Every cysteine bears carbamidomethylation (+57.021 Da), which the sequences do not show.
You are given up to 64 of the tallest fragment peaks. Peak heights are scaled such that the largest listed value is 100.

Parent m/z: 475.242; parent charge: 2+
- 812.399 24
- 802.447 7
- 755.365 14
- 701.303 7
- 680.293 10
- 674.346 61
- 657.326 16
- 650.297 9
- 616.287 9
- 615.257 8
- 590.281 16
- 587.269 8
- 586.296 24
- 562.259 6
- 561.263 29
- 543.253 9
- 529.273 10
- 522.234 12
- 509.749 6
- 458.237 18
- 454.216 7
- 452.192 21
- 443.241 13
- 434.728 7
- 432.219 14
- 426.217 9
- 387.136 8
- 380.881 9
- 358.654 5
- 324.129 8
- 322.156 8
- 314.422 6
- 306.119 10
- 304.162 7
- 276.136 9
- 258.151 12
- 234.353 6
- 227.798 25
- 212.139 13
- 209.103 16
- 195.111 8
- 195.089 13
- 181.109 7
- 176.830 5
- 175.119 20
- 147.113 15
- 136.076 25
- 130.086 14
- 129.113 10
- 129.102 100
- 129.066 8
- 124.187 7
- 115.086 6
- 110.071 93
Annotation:
  175.119 y1
  304.162 y2
  432.219 y3
  561.263 y4
  674.346 y5
  802.447 y6
  276.136 b2
  543.253 y4-H2O
  657.326 y5-NH3
  212.139 b2-CH4SO
  443.241 precursor-CH4SO^2+
  129.113 R immonium
Best candidate: M[Oxidation]KLEQER
Estimated confidence: very strong
Monoisotopic mass: 948.4699 Da; Share of listed intensity explained: 25%; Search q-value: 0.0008; Protein: Arginine and glutamate-rich protein 1 (Arglu1, Q3UL36); Residues: 236-242; Species: Mus musculus; Neutral mass: 948.469 Da; Residues the ladder does not order: none

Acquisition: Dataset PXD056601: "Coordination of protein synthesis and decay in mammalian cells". Sample species: Mus musculus. Digestion enzyme: trypsin. MS instrument: Orbitrap Exploris 480 | fragmentation: HCD.